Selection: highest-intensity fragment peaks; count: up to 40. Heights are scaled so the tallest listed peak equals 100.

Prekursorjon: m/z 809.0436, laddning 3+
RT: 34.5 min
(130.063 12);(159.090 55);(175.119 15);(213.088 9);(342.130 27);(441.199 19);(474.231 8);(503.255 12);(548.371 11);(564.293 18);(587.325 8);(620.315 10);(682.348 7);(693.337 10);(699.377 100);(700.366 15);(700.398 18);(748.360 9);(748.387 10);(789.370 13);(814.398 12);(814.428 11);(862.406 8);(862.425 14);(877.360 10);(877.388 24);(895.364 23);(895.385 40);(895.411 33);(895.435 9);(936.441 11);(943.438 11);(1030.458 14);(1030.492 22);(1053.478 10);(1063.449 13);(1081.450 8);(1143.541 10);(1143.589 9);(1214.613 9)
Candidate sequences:
1) [iTRAQ8plex]-EGEQNFSAEEFSDISEM[Oxidation]R (low)
Neutral mass: 2424.109 Da
Interpreted peaks:
(130.063 12) (unassigned);(159.090 55) (unassigned);(175.119 15) (y1);(213.088 9) (unassigned);(342.130 27) (unassigned);(441.199 19) (unassigned);(474.231 8) (y4-CH4SO);(503.255 12) (unassigned);(548.371 11) (unassigned);(564.293 18) (unassigned);(587.325 8) (unassigned);(620.315 10) (b3);(682.348 7) (unassigned);(693.337 10) (unassigned);(699.377 100) (unassigned);(700.366 15) (unassigned);(700.398 18) (unassigned);(748.360 9) (unassigned);(748.387 10) (b4);(789.370 13) (y7-CH4SO);(814.398 12) (unassigned);(814.428 11) (unassigned);(862.406 8) (unassigned);(862.425 14) (b5);(877.360 10) (unassigned);(877.388 24) (unassigned);(895.364 23) (unassigned);(895.385 40) (unassigned);(895.411 33) (unassigned);(895.435 9) (unassigned);(936.441 11) (y8-CH4SO);(943.438 11) (unassigned);(1030.458 14) (unassigned);(1030.492 22) (unassigned);(1053.478 10) (unassigned);(1063.449 13) (unassigned);(1081.450 8) (unassigned);(1143.541 10) (unassigned);(1143.589 9) (unassigned);(1214.613 9) (unassigned)

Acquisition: Species sampled: Felis catus. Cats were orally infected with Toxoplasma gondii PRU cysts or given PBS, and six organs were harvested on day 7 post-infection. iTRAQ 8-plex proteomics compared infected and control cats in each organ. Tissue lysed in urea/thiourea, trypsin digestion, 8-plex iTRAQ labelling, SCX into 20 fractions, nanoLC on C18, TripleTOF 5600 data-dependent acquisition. Experimental condition: time: 7 days post-infection. Proteins were proteolysed with trypsin. Acquired on TripleTOF 5600.